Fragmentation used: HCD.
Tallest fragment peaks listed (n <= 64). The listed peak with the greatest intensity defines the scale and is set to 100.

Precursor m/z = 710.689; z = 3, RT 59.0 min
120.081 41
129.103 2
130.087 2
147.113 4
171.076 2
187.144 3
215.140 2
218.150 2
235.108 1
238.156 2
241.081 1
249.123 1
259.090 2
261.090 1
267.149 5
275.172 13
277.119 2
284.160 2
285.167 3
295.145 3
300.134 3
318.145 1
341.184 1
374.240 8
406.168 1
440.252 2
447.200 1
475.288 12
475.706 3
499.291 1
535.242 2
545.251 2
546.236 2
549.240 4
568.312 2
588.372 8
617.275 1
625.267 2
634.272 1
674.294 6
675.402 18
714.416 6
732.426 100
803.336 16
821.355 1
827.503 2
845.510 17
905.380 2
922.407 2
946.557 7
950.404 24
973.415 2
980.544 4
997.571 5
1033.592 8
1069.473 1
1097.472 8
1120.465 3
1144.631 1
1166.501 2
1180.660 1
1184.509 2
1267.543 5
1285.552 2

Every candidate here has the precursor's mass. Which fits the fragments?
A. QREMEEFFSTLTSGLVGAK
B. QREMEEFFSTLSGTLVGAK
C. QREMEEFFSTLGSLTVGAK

It's C: QREMEEFFSTLGSLTVGAK.

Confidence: 0.95
Marked peaks: 147.113 is y1, 218.150 is y2, 275.172 is y3, 374.240 is y4, 475.288 is y5, 588.372 is y6, 675.402 is y7, 732.426 is y8, 845.510 is y9, 946.557 is y10, 1033.592 is y11, 1180.660 is y12, 285.167 is b2, 545.251 is b4, 674.294 is b5, 803.336 is b6, 950.404 is b7, 475.706 is b7^2, 1097.472 is b8, 549.240 is b8^2, 1184.509 is b9, 1285.552 is b10, 129.103 is y1-H2O, 130.087 is y1-NH3, 714.416 is y8-H2O, 827.503 is y9-H2O, 1166.501 is b9-H2O, 1267.543 is b10-H2O, 634.272 is b10-H2O^2, 922.407 is a7, 1069.473 is a8, 187.144 is int TL-CO, 215.140 is int TL, 235.108 is int FS, 241.081 is int EE-H2O, 249.123 is int EF-CO, 259.090 is int EE, 261.090 is int EM, 267.149 is int FF-CO, 277.119 is int EF, 295.145 is int FF, 546.236 is int REME, 120.081 is imm(F)